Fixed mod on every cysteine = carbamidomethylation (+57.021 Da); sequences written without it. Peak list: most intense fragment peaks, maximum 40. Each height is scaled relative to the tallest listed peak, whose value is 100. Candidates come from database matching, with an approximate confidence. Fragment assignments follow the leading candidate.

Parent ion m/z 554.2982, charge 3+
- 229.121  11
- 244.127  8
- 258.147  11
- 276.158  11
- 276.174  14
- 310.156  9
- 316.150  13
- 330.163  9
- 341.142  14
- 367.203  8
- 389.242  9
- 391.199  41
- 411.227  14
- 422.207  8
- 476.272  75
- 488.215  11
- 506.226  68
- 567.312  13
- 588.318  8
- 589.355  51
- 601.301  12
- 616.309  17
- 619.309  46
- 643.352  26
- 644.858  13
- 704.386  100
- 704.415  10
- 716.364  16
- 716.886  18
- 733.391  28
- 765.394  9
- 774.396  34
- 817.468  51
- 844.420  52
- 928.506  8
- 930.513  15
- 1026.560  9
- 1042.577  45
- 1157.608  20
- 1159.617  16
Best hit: unidentified

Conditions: The sample under study is from Adineta vaga. The sample: material: whole animal soluble protein extract. Cleavage enzyme: trypsin. Run on timsTOF Pro.